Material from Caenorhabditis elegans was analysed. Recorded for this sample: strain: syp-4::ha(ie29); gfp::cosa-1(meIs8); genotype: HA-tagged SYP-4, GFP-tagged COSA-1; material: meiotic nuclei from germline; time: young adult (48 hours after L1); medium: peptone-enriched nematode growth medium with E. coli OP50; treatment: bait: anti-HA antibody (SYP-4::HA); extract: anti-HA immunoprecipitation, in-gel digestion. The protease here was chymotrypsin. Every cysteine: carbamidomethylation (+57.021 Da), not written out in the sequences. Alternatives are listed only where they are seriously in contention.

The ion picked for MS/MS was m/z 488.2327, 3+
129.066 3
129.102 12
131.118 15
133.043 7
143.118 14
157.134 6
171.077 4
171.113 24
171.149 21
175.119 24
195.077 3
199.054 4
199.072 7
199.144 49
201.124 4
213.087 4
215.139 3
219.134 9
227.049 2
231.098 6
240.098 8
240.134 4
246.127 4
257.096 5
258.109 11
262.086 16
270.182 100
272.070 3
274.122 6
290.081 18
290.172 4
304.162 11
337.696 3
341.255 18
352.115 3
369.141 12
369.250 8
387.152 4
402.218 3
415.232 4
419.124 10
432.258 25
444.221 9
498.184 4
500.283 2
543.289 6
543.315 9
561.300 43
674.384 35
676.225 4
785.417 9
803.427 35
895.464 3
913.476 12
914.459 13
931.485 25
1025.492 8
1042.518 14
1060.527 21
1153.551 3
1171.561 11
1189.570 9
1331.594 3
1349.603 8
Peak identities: 175.12 is y1+ | 304.16 is y2+ | 432.26 is y3+ | 561.30 is y4+ | 674.38 is y5+ | 337.70 is y5++ | 803.43 is y6+ | 402.22 is y6++ | 931.49 is y7+ | 1060.53 is y8+ | 1189.57 is y9+ | 1349.60 is y10+ | 274.12 is b2+ | 415.23 is y3-NH3+ | 543.29 is y4-H2O+ | 785.42 is y6-H2O+ | 913.48 is y7-H2O+ | 914.46 is y7-NH3+ | 1042.52 is y8-H2O+ | 1171.56 is y9-H2O+ | 1331.59 is y10-H2O+ | 246.13 is a2+ | 240.10 is int(EQ-H2O) | 258.11 is int(EQ) | 262.09 is int(CE-CO) | 272.07 is int(CE-H2O) | 290.08 is int(CE) | 369.14 is int(EEQ-H2O) | 387.15 is int(EEQ) | 419.12 is int(CEE) | 133.04 is imm(C(cam))
Proposed sequence: LCEEQEIEKER
ID confidence: 0.99
Calculated monoisotopic mass: 1461.6770 Da | Intensity explained: 53% | Bonds covered: 10 of 10 | From protein: Large ribosomal subunit protein uL15m (mrpl-15, Q9BPN6) | Location: 223-233 | Organism: Caenorhabditis elegans | Precursor neutral mass: 1461.676 Da